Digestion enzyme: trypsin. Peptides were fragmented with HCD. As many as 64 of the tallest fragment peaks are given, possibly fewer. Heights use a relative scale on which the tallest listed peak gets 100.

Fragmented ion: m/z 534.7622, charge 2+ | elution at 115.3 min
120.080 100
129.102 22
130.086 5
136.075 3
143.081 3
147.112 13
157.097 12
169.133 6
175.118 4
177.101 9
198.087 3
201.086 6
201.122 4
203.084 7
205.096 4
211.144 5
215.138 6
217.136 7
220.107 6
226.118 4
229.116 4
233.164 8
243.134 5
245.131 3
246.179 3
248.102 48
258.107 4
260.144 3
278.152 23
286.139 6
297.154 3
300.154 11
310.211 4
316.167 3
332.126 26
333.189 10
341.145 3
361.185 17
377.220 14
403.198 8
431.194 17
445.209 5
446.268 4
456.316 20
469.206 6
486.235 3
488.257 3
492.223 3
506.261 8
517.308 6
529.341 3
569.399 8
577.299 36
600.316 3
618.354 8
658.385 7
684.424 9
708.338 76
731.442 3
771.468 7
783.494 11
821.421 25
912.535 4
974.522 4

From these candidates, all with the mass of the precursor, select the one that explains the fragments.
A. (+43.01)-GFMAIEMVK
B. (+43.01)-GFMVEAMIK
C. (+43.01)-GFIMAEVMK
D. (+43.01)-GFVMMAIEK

The answer is C.

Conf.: 99%
Fragment annotation:
y1 +K: 147.112
y2 +M: 278.152
y3 +V: 377.220
y4 +E: 506.261
y5 +A: 577.299
y6 +M: 708.338
y7 +I: 821.421
b2 +(+43.01)-GF: 248.102
b3 +I: 361.185
b4 +M: 492.223
y1-H2O: 129.102
y1-NH3: 130.086
y2-H2O: 260.144
y4-H2O: 488.257
a2: 220.107
a3: 333.189
internal-AE: 201.086
internal-EV-CO: 201.122
internal-MA: 203.084
internal-IM-CO: 217.136
internal-EV: 229.116
internal-IM: 245.131
internal-AEV: 300.154
internal-IMA: 316.167
internal-MAE: 332.126
internal-MAEV: 431.194
internal-IMAE: 445.209
immonium F: 120.080